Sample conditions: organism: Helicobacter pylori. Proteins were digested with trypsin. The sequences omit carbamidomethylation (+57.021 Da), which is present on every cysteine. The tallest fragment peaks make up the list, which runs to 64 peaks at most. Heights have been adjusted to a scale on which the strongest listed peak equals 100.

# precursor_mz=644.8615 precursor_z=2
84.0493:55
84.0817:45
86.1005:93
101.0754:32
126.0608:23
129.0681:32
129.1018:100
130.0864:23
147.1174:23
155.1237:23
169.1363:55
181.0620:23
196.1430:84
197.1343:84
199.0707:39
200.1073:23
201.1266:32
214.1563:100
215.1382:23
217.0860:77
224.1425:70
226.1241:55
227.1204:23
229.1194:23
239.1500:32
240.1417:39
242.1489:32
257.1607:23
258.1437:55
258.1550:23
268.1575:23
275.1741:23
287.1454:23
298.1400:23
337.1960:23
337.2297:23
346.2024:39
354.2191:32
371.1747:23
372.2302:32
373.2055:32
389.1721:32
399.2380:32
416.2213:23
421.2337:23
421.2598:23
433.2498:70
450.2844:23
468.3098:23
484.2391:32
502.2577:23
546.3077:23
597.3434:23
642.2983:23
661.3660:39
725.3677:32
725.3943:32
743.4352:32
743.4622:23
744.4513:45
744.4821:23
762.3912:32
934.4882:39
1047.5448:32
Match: QIITATDISAQK
Probability correct: 99%
Other candidates: -
Error: +3.9 ppm; Source protein: Sensor histidine kinase FlgS (flgS, O25026); Taxon: Helicobacter pylori; Measured neutral mass: 1287.708 Da; Order taken from the database: Q1-I2, T4-A5
Peak assignments: 129.1018 y1-H2O; 214.1563 a2; 224.1425 b2-H2O; 433.2498 y4; 258.1437 y2-NH3; 84.0817 Imm-K-NH3; 346.2024 y3; 661.3660 y6; 934.4882 y9; 242.1489 b2; 389.1721 int. TATD; 725.3943 b7-H2O; 762.3912 y7; 1047.5448 y10; 130.0864 y1-NH3; 147.1174 y1; 257.1607 y2-H2O; 275.1741 y2; 337.2297 b3-H2O; 416.2213 y4-NH3; 546.3077 y5